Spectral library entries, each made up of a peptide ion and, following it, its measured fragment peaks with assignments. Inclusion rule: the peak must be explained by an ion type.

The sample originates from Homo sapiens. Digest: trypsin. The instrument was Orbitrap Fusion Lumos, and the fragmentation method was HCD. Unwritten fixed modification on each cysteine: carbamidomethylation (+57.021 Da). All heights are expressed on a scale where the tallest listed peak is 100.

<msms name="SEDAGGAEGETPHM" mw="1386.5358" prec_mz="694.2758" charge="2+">
<peak_mz>189.087 217.082 287.116 332.109 384.170 403.147 588.228 671.283 800.328 871.364 928.381 985.407 1056.439 1171.468</peak_mz>
<y>43.1 38.6 19.0 67.9 41.6 22.4 18.1 57.7 57.6 39.6 51.4 100.0 50.1 56.3</y>
<assignment>"a2" "b2" "y2" "b3" "y3" "b4" "b7" "y6" "y7" "y8" "y9" "y10" "y11" "y12"</assignment>
</msms>
Match confidence: secure, 99%

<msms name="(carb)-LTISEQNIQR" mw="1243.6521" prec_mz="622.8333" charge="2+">
<peak_mz>129.102 157.097 175.119 187.144 215.139 240.135 258.145 303.178 353.219 371.229 458.262 494.265 530.304 658.365 787.408 857.420 874.440 987.525 1088.572</peak_mz>
<y>9.7 10.1 9.4 5.5 4.6 21.5 21.9 11.1 18.3 8.0 5.9 7.7 9.9 15.7 25.2 4.8 100.0 19.9 22.7</y>
<assignment>"a1" "b1" "y1" "int(TI-CO)" "int(TI)" "b2-H2O" "b2" "y2" "b3-H2O" "b3" "b4" "y8^2" "y4" "y5" "y6" "y7-NH3" "y7" "y8" "y9"</assignment>
</msms>
Match confidence: probable, 85%